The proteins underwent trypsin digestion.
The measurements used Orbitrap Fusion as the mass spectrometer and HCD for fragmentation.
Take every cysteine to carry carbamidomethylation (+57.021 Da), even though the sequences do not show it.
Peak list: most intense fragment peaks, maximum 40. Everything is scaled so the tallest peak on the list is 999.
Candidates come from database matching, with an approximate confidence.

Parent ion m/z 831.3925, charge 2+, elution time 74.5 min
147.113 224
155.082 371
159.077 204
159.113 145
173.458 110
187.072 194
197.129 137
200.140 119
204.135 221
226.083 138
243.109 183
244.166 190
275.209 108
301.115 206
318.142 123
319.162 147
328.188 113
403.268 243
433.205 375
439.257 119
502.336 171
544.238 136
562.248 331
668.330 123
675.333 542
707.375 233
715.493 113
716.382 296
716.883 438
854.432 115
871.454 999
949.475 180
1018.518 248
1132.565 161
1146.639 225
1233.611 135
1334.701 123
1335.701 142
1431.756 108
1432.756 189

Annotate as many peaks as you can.
y1 147.113 | y2 204.135 | y3 319.162 | y4 433.205 | y5 562.248 | y6 675.333 | y8 871.454 | y9 1018.518 | y10 1132.565 | y11 1233.611 | b2 187.072 | b3 301.115 | y5-H2O 544.238 | y8-NH3 854.432 | a2 159.077 | internal-PV 197.129 | internal-NQ 243.109 | internal-PVLE 439.257 | internal-PVLEND 668.330

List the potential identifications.
DANQTNFPVLENDGK
Estimated confidence: 0.99
Other possibilities: nothing close

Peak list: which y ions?
y1, y2, y3, y4, y5, y6, y8, y9, y10 and y11.

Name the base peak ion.
The peak at m/z 871.454 comes from y8, that is, the last 8 residues (PVLENDGK), charge 1+.